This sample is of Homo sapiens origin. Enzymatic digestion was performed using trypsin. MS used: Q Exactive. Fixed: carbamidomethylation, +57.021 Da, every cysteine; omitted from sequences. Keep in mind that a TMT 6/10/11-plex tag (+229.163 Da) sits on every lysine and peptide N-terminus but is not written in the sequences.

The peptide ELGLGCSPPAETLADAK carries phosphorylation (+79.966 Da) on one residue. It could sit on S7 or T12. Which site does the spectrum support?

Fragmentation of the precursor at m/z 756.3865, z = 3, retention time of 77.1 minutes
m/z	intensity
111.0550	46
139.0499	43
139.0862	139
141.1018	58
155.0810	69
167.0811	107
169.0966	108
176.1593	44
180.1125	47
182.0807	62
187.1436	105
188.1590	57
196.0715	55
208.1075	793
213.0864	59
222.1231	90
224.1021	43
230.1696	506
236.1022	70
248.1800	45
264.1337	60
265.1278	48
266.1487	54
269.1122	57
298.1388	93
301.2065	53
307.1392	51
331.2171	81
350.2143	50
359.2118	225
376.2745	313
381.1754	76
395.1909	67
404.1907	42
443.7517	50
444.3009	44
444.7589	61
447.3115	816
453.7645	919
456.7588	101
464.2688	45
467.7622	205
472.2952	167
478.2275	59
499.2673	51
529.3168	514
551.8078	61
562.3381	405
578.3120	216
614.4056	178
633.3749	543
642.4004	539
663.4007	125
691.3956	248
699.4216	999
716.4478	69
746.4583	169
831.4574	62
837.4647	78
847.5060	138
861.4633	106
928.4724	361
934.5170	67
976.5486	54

The location is S7: ELGLGCS[+79.9663]PPAETLADAK. The ion evidence from y6 at 847.5060 and y7 at 976.5486 matches a modified S7 and not a modification on T12.

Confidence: 0.99
Fragment matches: 376.27 is y1, 447.31 is y2, 562.34 is y3, 633.37 is y4, 746.46 is y5, 847.51 is y6, 976.55 is y7, 359.21 is b1, 472.30 is b2, 529.32 is b3, 642.40 is b4, 699.42 is b5, 928.47 is b7-H3PO4, 331.22 is a1, 444.30 is a2, 614.41 is a4, 141.10 is internal-PA-CO, 169.10 is internal-PA, 266.15 is internal-PPA, 298.14 is internal-PAE, 395.19 is internal-PPAE, 230.17 is whole tag